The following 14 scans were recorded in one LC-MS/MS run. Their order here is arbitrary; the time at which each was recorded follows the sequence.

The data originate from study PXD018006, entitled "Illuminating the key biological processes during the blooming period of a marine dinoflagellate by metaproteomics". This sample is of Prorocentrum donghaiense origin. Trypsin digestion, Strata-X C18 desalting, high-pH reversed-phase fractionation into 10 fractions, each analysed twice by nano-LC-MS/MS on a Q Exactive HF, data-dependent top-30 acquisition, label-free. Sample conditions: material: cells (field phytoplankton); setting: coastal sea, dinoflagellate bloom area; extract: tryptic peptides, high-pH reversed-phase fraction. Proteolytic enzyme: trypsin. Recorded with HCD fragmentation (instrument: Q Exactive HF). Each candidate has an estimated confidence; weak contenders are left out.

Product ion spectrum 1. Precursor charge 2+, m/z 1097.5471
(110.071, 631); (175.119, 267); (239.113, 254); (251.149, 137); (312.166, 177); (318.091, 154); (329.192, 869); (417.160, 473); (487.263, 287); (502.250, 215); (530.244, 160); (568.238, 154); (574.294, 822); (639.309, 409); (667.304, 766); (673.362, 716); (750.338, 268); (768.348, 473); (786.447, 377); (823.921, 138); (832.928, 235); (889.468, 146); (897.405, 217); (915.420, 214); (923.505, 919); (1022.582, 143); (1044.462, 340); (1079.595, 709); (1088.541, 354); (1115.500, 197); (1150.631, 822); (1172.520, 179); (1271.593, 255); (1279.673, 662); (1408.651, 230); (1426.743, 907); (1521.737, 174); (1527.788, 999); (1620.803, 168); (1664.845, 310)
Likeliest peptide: VSDDIHTFEAGVHIVSGTPGR (high)
Peak assignments: immonium H 110.071 | y1 175.119 | int. HT 239.113 | int. IH 251.149 | y3-NH3 312.166 | int. SDD 318.091 | y3 329.192 | b4 417.160 | y5 487.263 | a5 502.250 | b5 530.244 | y6 574.294 | a6 639.309 | b6 667.304 | y7 673.362 | b7-H2O 750.338 | b7 768.348 | y8 786.447 | y16-H2O^2 823.921 | y16^2 832.928 | y17^2 889.468 | b8-H2O 897.405 | b8 915.420 | y9 923.505 | y10 1022.582 | b9 1044.462 | y11 1079.595 | prec-H2O^2 1088.541 | b10 1115.500 | y12 1150.631 | b11 1172.520 | b12 1271.593 | y13 1279.673 | b13 1408.651 | y14 1426.743 | b14 1521.737 | y15 1527.788 | b15 1620.803 | y16 1664.845
Recorded at 34.4 min

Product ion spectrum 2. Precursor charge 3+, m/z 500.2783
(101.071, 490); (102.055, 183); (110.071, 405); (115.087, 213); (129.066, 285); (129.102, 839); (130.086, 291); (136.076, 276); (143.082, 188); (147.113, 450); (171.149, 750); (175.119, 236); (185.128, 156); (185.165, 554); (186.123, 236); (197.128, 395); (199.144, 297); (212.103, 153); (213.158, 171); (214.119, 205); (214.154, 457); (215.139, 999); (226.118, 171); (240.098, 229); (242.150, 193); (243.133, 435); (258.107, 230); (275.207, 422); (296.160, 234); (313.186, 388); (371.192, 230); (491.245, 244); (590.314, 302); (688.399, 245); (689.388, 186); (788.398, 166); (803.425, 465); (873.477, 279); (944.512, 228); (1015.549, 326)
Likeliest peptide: LEQIAAGQAQVDKK (high)
Peak assignments: immonium Q 101.071 | immonium E 102.055 | y1-H2O 129.102 | y1-NH3 130.086 | y1 147.113 | a2 215.139 | b2 243.133 | y2 275.207 | int. QIA 313.186 | b3 371.192 | y6 688.399 | y8 873.477 | y9 944.512 | y10 1015.549
Recorded at 18.2 min

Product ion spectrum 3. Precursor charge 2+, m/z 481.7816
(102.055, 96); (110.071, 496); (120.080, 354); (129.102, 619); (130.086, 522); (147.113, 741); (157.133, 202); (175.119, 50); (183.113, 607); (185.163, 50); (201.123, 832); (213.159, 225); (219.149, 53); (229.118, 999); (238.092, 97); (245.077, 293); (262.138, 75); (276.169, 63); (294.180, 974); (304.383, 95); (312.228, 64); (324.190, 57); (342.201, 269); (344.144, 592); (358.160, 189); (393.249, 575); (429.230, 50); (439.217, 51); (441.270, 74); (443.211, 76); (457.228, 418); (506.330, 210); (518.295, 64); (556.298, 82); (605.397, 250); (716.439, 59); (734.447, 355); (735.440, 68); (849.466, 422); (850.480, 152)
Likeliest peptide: LDEVIVFK (high)
Peak assignments: immonium E 102.055 | immonium F 120.080 | y1-H2O 129.102 | y1-NH3 130.086 | y1 147.113 | int. VI-CO 185.163 | a2 201.123 | int. VI 213.159 | b2 229.118 | int. DE 245.077 | y2-H2O 276.169 | y2 294.180 | int. VIV 312.228 | int. EVI-H2O 324.190 | int. EVI 342.201 | int. DEV 344.144 | b3 358.160 | y3 393.249 | a4 429.230 | b4-H2O 439.217 | int. EVIV 441.270 | b4 457.228 | y4 506.330 | y5 605.397 | y6-H2O 716.439 | y6 734.447 | y7 849.466
Recorded at 35.3 min

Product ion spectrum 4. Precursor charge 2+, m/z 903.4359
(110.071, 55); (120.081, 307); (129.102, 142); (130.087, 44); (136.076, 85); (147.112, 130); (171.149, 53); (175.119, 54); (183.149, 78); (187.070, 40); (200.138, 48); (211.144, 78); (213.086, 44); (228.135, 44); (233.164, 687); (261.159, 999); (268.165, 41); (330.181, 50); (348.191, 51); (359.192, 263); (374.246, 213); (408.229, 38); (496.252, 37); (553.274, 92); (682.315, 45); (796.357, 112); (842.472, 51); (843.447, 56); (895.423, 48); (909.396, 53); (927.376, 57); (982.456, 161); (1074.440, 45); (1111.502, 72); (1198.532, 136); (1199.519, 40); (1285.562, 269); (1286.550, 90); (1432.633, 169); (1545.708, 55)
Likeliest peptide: IFLFSSESVNEGHPDK (high)
Peak assignments: immonium H 110.071 | immonium F 120.081 | y1-H2O 129.102 | y1-NH3 130.087 | y1 147.112 | int. EG 187.070 | int. PD 213.086 | a2 233.164 | b2 261.159 | int. LFS-H2O 330.181 | int. LFS 348.191 | y3 359.192 | b3 374.246 | int. FLF 408.229 | y4 496.252 | y5 553.274 | y6 682.315 | y7 796.357 | y8 895.423 | y9 982.456 | y10 1111.502 | y11 1198.532 | y12 1285.562 | y13 1432.633 | y14 1545.708
Recorded at 35.1 min

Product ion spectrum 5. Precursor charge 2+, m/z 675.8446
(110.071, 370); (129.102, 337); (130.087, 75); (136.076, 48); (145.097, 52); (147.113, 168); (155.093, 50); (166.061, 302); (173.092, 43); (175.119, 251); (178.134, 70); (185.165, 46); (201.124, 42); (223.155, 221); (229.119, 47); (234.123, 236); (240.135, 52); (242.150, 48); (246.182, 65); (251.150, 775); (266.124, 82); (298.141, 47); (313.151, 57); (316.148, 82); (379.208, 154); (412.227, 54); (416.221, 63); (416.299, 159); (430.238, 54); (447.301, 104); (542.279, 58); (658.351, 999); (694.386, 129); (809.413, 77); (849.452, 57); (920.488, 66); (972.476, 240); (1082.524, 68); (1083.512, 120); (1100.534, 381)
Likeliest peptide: LHQYDYDKIR (high)
Peak assignments: immonium H 110.071 | immonium Y 136.076 | y1 175.119 | a2 223.155 | b2 251.150 | int. HQ 266.124 | b3 379.208 | y3 416.299 | y5 694.386 | y6 809.413 | y7 972.476 | y8-H2O 1082.524 | y8-NH3 1083.512 | y8 1100.534
Recorded at 18.9 min

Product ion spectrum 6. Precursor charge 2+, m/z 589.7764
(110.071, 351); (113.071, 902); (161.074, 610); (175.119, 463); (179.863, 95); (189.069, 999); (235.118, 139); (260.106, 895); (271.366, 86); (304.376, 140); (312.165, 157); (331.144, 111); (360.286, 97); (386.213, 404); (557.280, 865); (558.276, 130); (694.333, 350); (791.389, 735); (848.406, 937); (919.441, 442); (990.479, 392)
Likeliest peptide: GMAAGPHGNPNR (high)
Peak assignments: immonium H 110.071 | a2 161.074 | y1 175.119 | b2 189.069 | int. PH 235.118 | b3 260.106 | b4 331.144 | y3 386.213 | y5 557.280 | y6 694.333 | y7 791.389 | y8 848.406 | y9 919.441 | y10 990.479
Recorded at 11.9 min

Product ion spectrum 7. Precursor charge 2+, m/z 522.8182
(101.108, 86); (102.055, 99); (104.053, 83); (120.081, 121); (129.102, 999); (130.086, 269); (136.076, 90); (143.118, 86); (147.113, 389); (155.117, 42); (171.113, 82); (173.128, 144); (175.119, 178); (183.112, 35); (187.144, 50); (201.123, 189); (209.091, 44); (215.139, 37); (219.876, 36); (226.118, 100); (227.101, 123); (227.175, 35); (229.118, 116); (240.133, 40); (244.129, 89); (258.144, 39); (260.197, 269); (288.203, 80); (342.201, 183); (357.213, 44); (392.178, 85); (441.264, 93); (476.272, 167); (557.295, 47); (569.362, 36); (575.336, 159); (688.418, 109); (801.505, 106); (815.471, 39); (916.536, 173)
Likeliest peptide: KDLLVSELK (high)
Peak assignments: a1 101.108 | immonium E 102.055 | y1-H2O 129.102 | y1-NH3 130.086 | y1 147.113 | int. DL-CO 201.123 | b2-H2O 226.118 | b2-NH3 227.101 | int. LL 227.175 | int. DL 229.118 | b2 244.129 | y2 260.197 | int. DLL 342.201 | b3 357.213 | y4 476.272 | b5 569.362 | y5 575.336 | y6 688.418 | y7 801.505 | y8 916.536
Recorded at 24.9 min

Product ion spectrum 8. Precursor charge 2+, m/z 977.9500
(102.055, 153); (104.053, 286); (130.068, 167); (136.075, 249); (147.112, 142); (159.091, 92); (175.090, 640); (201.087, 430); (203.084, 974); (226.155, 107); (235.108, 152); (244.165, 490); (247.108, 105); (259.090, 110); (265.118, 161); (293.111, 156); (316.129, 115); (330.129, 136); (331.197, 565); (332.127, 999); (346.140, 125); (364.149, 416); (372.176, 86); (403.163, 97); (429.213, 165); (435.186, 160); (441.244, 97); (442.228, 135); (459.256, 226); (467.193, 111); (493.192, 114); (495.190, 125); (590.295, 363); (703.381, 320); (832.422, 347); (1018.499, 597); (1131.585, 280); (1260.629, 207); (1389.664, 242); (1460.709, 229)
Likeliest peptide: MAEYAEELWELMQSPK (high)
Peak assignments: immonium E 102.055 | immonium M 104.053 | immonium Y 136.075 | y1 147.112 | immonium W 159.091 | a2 175.090 | int. AE 201.087 | b2 203.084 | y2-H2O 226.155 | int. YA 235.108 | y2 244.165 | int. EE 259.090 | int. EY-CO 265.118 | int. EY 293.111 | int. WE 316.129 | int. AEE 330.129 | y3 331.197 | b3 332.127 | int. AEY-H2O 346.140 | int. AEY 364.149 | int. EEL 372.176 | int. ELW 429.213 | int. AEYA 435.186 | y4-H2O 441.244 | y4-NH3 442.228 | y4 459.256 | a4 467.193 | int. EYAE 493.192 | b4 495.190 | y5 590.295 | y6 703.381 | y7 832.422 | y8 1018.499 | y9 1131.585 | y10 1260.629 | y11 1389.664 | y12 1460.709
Recorded at 54.6 min

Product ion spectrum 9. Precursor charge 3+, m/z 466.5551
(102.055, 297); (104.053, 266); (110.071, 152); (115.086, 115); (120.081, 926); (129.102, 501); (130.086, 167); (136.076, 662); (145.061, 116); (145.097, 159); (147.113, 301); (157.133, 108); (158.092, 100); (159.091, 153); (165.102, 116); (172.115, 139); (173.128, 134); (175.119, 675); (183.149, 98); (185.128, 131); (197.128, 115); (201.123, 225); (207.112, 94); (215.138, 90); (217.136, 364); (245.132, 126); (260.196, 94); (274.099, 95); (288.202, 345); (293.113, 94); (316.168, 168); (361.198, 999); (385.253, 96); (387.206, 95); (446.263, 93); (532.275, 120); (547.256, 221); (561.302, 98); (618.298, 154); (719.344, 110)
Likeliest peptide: MLAAYETAADWR (high)
Peak assignments: immonium E 102.055 | immonium M 104.053 | immonium Y 136.076 | int. LA-CO 157.133 | y1-NH3 158.092 | immonium W 159.091 | y1 175.119 | int. LA 185.128 | a2 217.136 | b2 245.132 | int. YE 293.113 | b3 316.168 | y2 361.198 | b4 387.206 | y4 547.256 | y5 618.298 | y6 719.344
Recorded at 35.6 min

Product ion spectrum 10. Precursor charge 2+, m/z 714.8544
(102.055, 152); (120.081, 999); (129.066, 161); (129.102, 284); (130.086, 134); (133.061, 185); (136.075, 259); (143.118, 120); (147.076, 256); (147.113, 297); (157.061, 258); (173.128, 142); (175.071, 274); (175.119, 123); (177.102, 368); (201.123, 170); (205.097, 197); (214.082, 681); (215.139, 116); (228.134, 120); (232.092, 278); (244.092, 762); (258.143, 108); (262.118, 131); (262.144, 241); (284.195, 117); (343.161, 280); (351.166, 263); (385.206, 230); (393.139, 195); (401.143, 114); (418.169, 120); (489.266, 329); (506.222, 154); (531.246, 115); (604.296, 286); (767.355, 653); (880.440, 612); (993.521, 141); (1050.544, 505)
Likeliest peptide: SSGFGLIYDNIDK (high)
Peak assignments: immonium F 120.081 | y1-H2O 129.102 | y1-NH3 130.086 | immonium Y 136.075 | a2 147.076 | y1 147.113 | b2-H2O 157.061 | b2 175.071 | int. GF-CO 177.102 | int. GF 205.097 | b3-H2O 214.082 | int. NI 228.134 | b3 232.092 | int. GFG 262.118 | int. GLI 284.195 | int. DNI 343.161 | int. YDN 393.139 | b5-H2O 418.169 | y4 489.266 | int. IYDN 506.222 | y5 604.296 | y6 767.355 | y7 880.440 | y8 993.521 | y9 1050.544
Recorded at 41.0 min

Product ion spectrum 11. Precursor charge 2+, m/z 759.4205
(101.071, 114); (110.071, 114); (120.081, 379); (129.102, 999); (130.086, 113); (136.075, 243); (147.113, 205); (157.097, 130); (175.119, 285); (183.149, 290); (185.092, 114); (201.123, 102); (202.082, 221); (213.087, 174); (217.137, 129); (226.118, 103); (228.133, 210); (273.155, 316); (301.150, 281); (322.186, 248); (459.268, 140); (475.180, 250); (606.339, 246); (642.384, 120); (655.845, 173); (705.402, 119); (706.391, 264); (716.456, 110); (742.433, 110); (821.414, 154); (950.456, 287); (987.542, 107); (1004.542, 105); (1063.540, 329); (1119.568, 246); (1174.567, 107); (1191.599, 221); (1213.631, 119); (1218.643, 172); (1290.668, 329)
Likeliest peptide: KVVQLEDLAAEFR (high)
Peak assignments: immonium Q 101.071 | immonium F 120.081 | y1 175.119 | y2 322.186 | y6 706.391 | y7 821.414 | y8 950.456 | y9 1063.540 | y10-NH3 1174.567 | y10 1191.599 | y11 1290.668
Recorded at 42.2 min

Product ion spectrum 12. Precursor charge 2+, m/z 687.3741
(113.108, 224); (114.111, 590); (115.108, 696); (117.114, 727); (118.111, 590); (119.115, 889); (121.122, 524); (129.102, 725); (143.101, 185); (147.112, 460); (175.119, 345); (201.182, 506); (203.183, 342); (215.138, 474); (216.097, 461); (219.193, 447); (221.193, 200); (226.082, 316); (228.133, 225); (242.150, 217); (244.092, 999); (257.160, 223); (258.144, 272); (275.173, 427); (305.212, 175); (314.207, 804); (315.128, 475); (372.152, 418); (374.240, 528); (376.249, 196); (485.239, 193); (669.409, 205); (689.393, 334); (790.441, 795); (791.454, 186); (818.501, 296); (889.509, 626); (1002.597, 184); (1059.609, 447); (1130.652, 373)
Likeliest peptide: NEAGLVTGAQGTKK (high)
Peak assignments: y1-H2O 129.102 | y1 147.112 | a2 216.097 | b2-H2O 226.082 | int. AGL 242.150 | b2 244.092 | int. VTG 258.144 | int. LVT 314.207 | b3 315.128 | b4 372.152 | y3 376.249 | b5 485.239 | y7 689.393 | y8 790.441 | y9 889.509 | y10 1002.597 | y11 1059.609 | y12 1130.652
Recorded at 15.5 min

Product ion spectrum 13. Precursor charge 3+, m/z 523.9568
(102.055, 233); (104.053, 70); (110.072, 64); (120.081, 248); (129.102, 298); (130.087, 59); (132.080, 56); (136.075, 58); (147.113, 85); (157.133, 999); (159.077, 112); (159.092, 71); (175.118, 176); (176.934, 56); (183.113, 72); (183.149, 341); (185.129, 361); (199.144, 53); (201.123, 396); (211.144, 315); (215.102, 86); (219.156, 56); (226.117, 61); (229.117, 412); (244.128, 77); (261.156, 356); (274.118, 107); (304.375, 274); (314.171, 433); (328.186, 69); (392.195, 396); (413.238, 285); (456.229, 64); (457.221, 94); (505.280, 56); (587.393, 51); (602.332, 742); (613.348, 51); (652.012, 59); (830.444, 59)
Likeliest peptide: AIEVVEVDIPIMNK (high)
Peak assignments: immonium E 102.055 | immonium M 104.053 | y1-H2O 129.102 | y1-NH3 130.087 | y1 147.113 | a2 157.133 | int. IP-CO 183.149 | b2 185.129 | int. VV 199.144 | int. EV-CO 201.123 | int. IP 211.144 | int. VD 215.102 | int. EV 229.117 | y2-NH3 244.128 | y2 261.156 | b3 314.171 | int. EVV 328.186 | y3 392.195 | b4 413.238 | int. PIMN 456.229 | y4 505.280 | y5 602.332 | y7 830.444
Recorded at 47.0 min

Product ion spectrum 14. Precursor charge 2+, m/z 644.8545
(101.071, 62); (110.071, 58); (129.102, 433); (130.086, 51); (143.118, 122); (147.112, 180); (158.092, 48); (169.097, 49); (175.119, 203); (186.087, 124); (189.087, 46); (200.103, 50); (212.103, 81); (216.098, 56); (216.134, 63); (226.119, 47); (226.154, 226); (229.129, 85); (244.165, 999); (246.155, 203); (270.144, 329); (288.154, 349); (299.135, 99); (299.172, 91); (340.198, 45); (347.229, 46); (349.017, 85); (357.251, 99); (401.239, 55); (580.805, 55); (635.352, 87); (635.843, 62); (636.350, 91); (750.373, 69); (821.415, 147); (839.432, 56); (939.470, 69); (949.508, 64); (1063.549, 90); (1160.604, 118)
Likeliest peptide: KPNKADFIEAR (high)
Peak assignments: y1-NH3 158.092 | y1 175.119 | b2 226.154 | y2-NH3 229.129 | y2 246.155 | b3 340.198 | y10^2 580.805 | y5 635.352 | prec-H2O^2 635.843 | prec-H2O^2 13C 636.350 | y6 750.373 | y7 821.415 | y8 949.508 | y9 1063.549 | y10 1160.604
Recorded at 16.9 min